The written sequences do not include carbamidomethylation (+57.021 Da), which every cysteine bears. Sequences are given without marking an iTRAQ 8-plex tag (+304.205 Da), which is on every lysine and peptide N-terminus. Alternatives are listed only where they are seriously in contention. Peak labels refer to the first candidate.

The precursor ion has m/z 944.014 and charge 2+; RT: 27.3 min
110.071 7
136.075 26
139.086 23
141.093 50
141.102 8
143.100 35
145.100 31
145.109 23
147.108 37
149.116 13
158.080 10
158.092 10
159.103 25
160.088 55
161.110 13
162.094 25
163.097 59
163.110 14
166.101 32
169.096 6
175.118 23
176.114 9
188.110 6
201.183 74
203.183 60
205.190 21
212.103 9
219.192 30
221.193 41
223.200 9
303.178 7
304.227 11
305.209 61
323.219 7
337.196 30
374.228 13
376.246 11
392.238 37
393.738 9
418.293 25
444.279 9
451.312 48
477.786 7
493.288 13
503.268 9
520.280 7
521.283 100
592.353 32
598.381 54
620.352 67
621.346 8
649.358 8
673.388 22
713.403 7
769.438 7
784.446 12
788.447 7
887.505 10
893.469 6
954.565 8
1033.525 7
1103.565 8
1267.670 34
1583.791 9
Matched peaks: 305.209: cleaved tag | 392.238: b_1 | 451.312: y_1 | 493.288: a_2 | 503.268: b_2-H2O | 521.283: b_2 | 592.353: a_3 | 598.381: y_2 | 620.352: b_3 | 713.403: y_3 | 784.446: y_4 | 788.447: b_5 | 887.505: b_6 | 1103.565: b_8 | 1267.670: y_9
Possible peptides:
1. SEVPAVTDAN[Deamidated]FK (near certain, 99%)
Monoisotopic mass: 1886.0247 Da
Bonds covered: 9 of 11
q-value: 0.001
From protein: Thioredoxin (trxA, B0JMT7)
Protein positions: 2-13
Protein's organism: Microcystis aeruginosa
Measured neutral mass: 1886.013 Da
Residues the ladder does not order: P4-A5, T7-D8

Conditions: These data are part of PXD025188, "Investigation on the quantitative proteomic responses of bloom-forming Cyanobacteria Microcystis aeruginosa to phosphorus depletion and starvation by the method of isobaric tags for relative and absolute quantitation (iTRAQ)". The biological source of the sample is Microcystis aeruginosa. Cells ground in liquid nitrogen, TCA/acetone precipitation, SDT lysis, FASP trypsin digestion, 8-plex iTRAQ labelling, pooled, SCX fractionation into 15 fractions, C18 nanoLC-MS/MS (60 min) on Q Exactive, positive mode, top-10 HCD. Sample details: strain: FACHB-905; material: cells; medium: BG-11 with varied phosphorus; time: 7 days; mixed conditions: phosphorus 5.4 mg/L (2 replicates), 0.054 mg/L (3 replicates), 0 mg/L (3 replicates); fraction: SCX fraction 10. Peptides were produced with trypsin as the protease. Acquisition details: instrument Q Exactive HF, fragmentation HCD.